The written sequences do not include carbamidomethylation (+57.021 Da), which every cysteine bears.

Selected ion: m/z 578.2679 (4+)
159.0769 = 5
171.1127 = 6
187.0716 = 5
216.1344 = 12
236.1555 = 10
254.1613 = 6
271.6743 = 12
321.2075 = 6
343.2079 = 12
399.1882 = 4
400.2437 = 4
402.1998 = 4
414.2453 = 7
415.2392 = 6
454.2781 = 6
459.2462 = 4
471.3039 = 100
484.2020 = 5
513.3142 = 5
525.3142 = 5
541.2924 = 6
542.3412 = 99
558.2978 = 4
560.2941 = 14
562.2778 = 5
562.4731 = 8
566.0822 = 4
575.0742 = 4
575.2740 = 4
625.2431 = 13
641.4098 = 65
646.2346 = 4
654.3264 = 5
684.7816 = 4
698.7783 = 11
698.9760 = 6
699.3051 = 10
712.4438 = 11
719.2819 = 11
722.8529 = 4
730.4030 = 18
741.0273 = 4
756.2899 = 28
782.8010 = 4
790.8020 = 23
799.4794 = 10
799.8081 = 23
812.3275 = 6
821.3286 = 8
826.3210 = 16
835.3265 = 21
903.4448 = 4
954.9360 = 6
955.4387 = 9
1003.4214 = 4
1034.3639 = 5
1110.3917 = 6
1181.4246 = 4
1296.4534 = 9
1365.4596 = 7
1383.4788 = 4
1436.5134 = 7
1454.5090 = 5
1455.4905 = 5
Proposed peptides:
#1 SKGESDDFHMDFDSAVAPRAK - very high, 99%
Formula: C98H148N28O35S
Monoisotopic mass: 2309.0383 Da
Intensity explained: 74%
Backbone bonds with an ion: 12 of 20
From protein: DNA topoisomerase 2-alpha (TOP2A, P11388)
Taxon: Homo sapiens
Measured neutral mass: 2309.042 Da
Residues whose order the peaks leave open: S1-K2, G3-E4, S5-D7, M10-D11, P18-K21
Matched peaks:
159.0769 = 5 "int(SA)"
171.1127 = 6 "int(AV)"
187.0716 = 5 "int(GE)"
216.1344 = 12 "b2"
236.1555 = 10 "y4++"
254.1613 = 6 "int(PR)"
271.6743 = 12 "y5++"
321.2075 = 6 "y6++"
343.2079 = 12 "?"
399.1882 = 4 "?"
400.2437 = 4 "y8++"
402.1998 = 4 "b4"
414.2453 = 7 "?"
415.2392 = 6 "?"
454.2781 = 6 "y4-NH3"
459.2462 = 4 "?"
471.3039 = 100 "y4"
484.2020 = 5 "?"
513.3142 = 5 "?"
525.3142 = 5 "y5-NH3"
541.2924 = 6 "?"
542.3412 = 99 "y5"
558.2978 = 4 "?"
560.2941 = 14 "?"
562.2778 = 5 "?"
562.4731 = 8 "?"
566.0822 = 4 "?"
575.0742 = 4 "?"
575.2740 = 4 "?"
625.2431 = 13 "b11++"
641.4098 = 65 "y6"
646.2346 = 4 "?"
654.3264 = 5 "y12++"
684.7816 = 4 "?"
698.7783 = 11 "b12++"
698.9760 = 6 "y19+++"
699.3051 = 10 "y19+++ isotope"
712.4438 = 11 "y7"
719.2819 = 11 "b7"
722.8529 = 4 "y13++"
730.4030 = 18 "?"
741.0273 = 4 "?"
756.2899 = 28 "b13++"
782.8010 = 4 "?"
790.8020 = 23 "b14-H2O++"
799.4794 = 10 "y8"
799.8081 = 23 "b14++"
812.3275 = 6 "?"
821.3286 = 8 "?"
826.3210 = 16 "b15-H2O++"
835.3265 = 21 "b15++"
903.4448 = 4 "?"
954.9360 = 6 "y17++"
955.4387 = 9 "y17++ isotope"
1003.4214 = 4 "b9"
1034.3639 = 5 "?"
1110.3917 = 6 "?"
1181.4246 = 4 "?"
1296.4534 = 9 "?"
1365.4596 = 7 "?"
1383.4788 = 4 "?"
1436.5134 = 7 "?"
1454.5090 = 5 "?"
1455.4905 = 5 "?"

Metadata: The sample originates from Homo sapiens. Conditions of this sample: strain: U2OS; treatment: hydroxyurea; time: 2 h; extract: His10-SUMO-2 conjugate purification (denaturing). Proteolysis was carried out with trypsin. For these spectra the fragmentation method was HCD.